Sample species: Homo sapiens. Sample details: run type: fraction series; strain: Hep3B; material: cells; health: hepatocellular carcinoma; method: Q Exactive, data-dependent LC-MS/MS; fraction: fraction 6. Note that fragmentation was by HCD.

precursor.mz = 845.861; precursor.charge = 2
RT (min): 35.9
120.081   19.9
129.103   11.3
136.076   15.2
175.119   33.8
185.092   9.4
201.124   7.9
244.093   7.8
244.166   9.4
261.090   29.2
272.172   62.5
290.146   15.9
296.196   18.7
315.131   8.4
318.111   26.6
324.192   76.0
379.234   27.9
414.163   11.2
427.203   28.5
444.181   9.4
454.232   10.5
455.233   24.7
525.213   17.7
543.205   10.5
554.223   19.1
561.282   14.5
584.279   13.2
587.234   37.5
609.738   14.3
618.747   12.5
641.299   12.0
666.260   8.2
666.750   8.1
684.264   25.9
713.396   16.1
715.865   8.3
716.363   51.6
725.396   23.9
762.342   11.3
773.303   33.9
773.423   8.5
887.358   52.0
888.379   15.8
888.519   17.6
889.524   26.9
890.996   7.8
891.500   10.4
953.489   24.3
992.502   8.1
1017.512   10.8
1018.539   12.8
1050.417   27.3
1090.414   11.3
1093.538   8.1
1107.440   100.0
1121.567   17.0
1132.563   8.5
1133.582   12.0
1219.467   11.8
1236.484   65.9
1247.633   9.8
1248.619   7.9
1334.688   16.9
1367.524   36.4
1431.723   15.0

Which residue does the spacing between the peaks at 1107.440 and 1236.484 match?
It works out to 129.044, which fits glutamate (E) (residue mass 129.043).

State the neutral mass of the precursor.
Neutral mass: 1689.707 Da; formula: (m/z − 1.00728) × 2.

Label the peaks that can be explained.
mz,ion
136.076,immonium Y
175.119,y1
261.090,internal-ME
290.146,y2
296.196,a3
318.111,internal-MEG
324.192,b3
427.203,y3
444.181,y6 2+
455.233,b4
554.223,y8 2+
584.279,b5
587.234,y4
609.738,y9-H2O 2+
618.747,y9 2+
641.299,b6
684.264,y10 2+
887.358,y6
1050.417,y7
1090.414,y8-NH3
1107.440,y8
1219.467,y9-NH3
1236.484,y9
1367.524,y10

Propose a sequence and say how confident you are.
[-17.0265]-QLVMEGYNWC[+57.0215]HDR
Confidence: very strong, 99%
Other contenders: none found

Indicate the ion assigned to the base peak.
You are looking at y8 at m/z 1107.440, which corresponds to the last 8 residues (GYNWCHDR), charge 1+.